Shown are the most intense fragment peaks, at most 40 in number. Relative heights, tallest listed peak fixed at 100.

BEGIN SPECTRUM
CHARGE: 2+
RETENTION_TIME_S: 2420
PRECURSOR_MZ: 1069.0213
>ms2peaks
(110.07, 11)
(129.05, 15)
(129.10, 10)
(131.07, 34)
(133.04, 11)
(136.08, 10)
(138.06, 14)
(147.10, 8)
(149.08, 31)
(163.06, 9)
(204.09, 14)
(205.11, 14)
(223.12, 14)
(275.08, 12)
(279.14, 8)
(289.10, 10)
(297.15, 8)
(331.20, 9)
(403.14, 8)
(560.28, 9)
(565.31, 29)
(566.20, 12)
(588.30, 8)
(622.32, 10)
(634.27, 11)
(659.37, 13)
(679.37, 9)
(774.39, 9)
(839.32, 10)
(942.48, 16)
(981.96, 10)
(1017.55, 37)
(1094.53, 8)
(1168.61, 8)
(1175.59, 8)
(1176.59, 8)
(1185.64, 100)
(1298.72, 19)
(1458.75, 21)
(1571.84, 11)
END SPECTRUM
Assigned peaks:
- 331.20: y3 +SPK
- 565.31: y5 +PH
- 1017.55: y9
- 1185.64: y11 +PA
- 1298.72: y12 +L
- 1458.75: y13 +C(cam)
- 1571.84: y14 +L
- 275.08: b3 +GGC(cam)
- 403.14: b4 +Q
- 566.20: b5 +Y
- 839.32: b7 +LC(cam)
- 129.10: y1-H2O
- 1168.61: y11-NH3
- 289.10: int C(cam)Q
- 297.15: int APQ
- 110.07: immonium H
- 133.04: immonium C(cam)
- 136.08: immonium Y
Peptide call: GGC(cam)QYLC(cam)LPAPQINPHSPK 0.99
Monoisotopic mass: 2136.0245 Da
Error: +1.7 ppm
Matched intensity: 55%
Source protein: Low-density lipoprotein receptor (LDLR, P01130)
Location: 675-693
Organism: Homo sapiens
Specificity: one end was not made by the enzyme
Order not fixed by the main ion series: G1-C3, P9-A10, P11-N14, P15-H16, S17-K19

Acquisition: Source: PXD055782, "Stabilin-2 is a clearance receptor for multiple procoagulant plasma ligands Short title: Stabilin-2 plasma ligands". Organism of origin: Homo sapiens. Sample details: material: cultured cells incubated with human plasma; treatment: human plasma and biotin (TurboID proximity labeling); extract: streptavidin pull-down of biotinylated proteins. Digested with trypsin. Instrument and fragmentation method: Q Exactive, HCD.